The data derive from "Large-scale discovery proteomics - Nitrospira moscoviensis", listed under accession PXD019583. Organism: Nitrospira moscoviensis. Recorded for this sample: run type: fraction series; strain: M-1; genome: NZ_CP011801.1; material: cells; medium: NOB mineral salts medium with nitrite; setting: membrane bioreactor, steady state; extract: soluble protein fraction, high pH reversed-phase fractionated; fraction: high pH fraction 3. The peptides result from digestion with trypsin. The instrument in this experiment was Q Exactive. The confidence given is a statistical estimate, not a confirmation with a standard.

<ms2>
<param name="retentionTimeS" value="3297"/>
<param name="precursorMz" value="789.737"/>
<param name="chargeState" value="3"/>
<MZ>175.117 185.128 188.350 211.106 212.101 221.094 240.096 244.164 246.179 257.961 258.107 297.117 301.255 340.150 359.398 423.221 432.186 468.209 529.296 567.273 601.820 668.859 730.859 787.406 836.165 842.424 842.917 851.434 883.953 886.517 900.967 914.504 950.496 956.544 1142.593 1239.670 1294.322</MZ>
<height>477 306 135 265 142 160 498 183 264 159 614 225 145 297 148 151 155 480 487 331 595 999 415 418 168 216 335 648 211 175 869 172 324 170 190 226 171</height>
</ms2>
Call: [-17.0265]-QVEQVVQIEEPSPRPHQVER (90%)
Mods: cyclisation to pyroglutamate on the N-terminus; Formula: C102H163N31O34; Calculated monoisotopic mass: 2366.1979 Da; Explained intensity: 57%; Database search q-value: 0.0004; Source protein: DUF2726 domain-containing protein (NITMOv2_0312, A0A0K2G738); Residues: 111-130; Measured neutral mass: 2366.189 Da; Order taken from the database: Q1-V2, P11-E19
Peak annotations:
y1 175.12
b2 211.11
internal-EQ-H2O 240.10
internal-EQ 258.11
b3 340.15
b4 468.21
b5 567.27
y10^2+ 601.82
y12^2+ 730.86
y13^2+ 787.41
y14-H2O^2+ 842.42
y14-NH3^2+ 842.92
y14^2+ 851.43
y15^2+ 900.97
y16^2+ 950.50